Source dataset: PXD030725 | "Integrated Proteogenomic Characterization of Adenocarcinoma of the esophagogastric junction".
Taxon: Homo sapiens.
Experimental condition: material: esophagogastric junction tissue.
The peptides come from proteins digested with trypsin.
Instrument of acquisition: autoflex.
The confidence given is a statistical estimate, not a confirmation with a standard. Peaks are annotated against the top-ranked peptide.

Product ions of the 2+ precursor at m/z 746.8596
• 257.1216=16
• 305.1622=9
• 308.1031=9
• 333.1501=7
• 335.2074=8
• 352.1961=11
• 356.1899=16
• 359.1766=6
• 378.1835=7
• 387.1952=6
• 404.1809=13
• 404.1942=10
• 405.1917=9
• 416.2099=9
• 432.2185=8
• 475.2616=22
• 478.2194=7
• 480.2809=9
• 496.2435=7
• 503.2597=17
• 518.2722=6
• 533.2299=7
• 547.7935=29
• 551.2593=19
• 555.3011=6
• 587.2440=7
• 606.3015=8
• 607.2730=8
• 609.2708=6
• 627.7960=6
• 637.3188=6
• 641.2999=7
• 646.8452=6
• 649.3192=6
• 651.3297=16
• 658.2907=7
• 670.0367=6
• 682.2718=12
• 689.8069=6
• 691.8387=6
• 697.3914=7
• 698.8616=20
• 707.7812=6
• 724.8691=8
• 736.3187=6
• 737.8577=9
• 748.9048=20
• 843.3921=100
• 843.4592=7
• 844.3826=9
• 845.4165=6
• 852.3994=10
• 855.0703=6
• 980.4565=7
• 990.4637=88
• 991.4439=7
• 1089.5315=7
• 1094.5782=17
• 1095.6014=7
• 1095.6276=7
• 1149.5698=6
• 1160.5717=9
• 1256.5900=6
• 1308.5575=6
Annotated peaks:
| m/z | ion |
|---|---|
| 843.3921 | y7+ |
| 1089.5315 | y9+ +VF |
| 1160.5717 | y10+ +A |
| 333.1501 | b4+ |
| 404.1942 | b5+ +A |
| 503.2597 | b6+ +V |
| 990.4637 | b10+ |
| 305.1622 | a4+ |
| 475.2616 | a6+ |
| 737.8577 | precursor-H2O++ |
| 257.1216 | internal-GGAA |
Call: FGGAAVFPN[Deamidated]QEQAR, probability 0.30; FGGAAVFPNQEQ[Deamidated]AR, probability 0.25; FGGAAVFPNQ[Deamidated]EQAR, probability 0.15
Neutral mass: 1491.705 Da